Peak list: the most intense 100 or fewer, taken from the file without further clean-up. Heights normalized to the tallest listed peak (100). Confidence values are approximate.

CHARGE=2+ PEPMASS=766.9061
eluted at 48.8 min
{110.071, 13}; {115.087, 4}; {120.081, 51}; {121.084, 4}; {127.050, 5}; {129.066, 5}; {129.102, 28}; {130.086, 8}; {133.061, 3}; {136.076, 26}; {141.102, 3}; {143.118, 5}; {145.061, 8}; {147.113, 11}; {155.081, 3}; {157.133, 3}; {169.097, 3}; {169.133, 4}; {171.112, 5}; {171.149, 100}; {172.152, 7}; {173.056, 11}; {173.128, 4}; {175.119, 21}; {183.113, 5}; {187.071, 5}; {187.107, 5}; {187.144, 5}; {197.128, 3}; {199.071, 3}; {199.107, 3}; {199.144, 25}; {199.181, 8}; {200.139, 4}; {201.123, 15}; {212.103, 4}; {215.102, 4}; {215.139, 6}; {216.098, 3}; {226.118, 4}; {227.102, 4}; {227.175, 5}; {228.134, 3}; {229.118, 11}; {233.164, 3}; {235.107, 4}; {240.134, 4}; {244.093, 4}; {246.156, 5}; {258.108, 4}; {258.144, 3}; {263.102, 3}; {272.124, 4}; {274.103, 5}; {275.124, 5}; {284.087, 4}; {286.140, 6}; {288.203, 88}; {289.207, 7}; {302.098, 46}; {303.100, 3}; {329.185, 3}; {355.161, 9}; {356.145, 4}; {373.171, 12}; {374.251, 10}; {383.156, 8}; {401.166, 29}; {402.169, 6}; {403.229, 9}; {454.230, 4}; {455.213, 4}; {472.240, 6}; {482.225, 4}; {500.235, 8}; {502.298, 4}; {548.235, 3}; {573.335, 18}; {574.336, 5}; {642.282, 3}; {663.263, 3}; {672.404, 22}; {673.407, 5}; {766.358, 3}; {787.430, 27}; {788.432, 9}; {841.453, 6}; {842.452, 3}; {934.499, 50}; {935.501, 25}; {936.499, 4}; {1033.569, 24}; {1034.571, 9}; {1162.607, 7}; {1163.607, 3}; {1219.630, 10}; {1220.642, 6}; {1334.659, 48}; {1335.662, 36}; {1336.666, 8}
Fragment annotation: [(120.081, "imm F"), (121.084, "imm F isotope"), (143.118, "internal VA-CO"), (145.061, "internal N(deam)G-CO"), (171.112, "internal VA"), (171.149, "a(2)"), (172.152, "a(2) isotope"), (173.056, "internal N(deam)G"), (175.119, "y(1)"), (187.071, "internal GE"), (187.107, "internal VN(deam)-CO"), (199.144, "b(2)"), (201.123, "internal EV-CO"), (215.102, "internal VN(deam)"), (229.118, "internal EV"), (235.107, "internal FD-CO"), (263.102, "internal FD"), (272.124, "internal VN(deam)G"), (284.087, "internal N(deam)GE-H2O"), (286.140, "internal GEV"), (288.203, "y(2)"), (289.207, "y(2) isotope"), (302.098, "internal N(deam)GE"), (303.100, "internal N(deam)GE isotope"), (401.166, "internal VN(deam)GE"), (402.169, "internal VN(deam)GE isotope"), (403.229, "y(3)"), (472.240, "a(5)"), (482.225, "b(5)-H2O"), (500.235, "b(5)"), (502.298, "y(4)"), (573.335, "y(5)"), (574.336, "y(5) isotope"), (672.404, "y(6)"), (673.407, "y(6) isotope"), (787.430, "y(7)"), (788.432, "y(7) isotope"), (934.499, "y(8)"), (935.501, "y(8) isotope"), (936.499, "y(8) 2nd isotope"), (1033.569, "y(9)"), (1034.571, "y(9) isotope"), (1162.607, "y(10)"), (1163.607, "y(10) isotope"), (1219.630, "y(11)"), (1220.642, "y(11) isotope"), (1334.659, "y(12)"), (1335.662, "y(12) isotope"), (1336.666, "y(12) 2nd isotope")]
Possible identities: {"VVN(deam)GEVFDVAVDLR": "near certain, 99%"}
Modifications: deamidation on N3
Formula: C68H109N17O23
Theoretical neutral mass: 1531.7882 Da
Protein match: dTDP-4-dehydrorhamnose 3,5-epimerase (rfbC, C7G9J8)
Species: Roseburia intestinalis
Precursor neutral mass: 1531.798 Da

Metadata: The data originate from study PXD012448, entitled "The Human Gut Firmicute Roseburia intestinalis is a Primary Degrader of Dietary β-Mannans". Organism of origin: Roseburia intestinalis L1-82. The study asks how the gut Firmicute Roseburia intestinalis degrades dietary β-mannans. Cultures grown on YCFA with glucose or acetylated galactoglucomannan (AcGGM) as sole carbon source were compared by label-free proteomics of gel-fractionated proteins. Experimental condition: strain: L1-82; genome: PRJNA30005; medium: YCFA with 0.5% acetylated galactoglucomannan; time: mid-exponential phase. Digestion enzyme: trypsin. Spectra were recorded on Q Exactive using HCD fragmentation.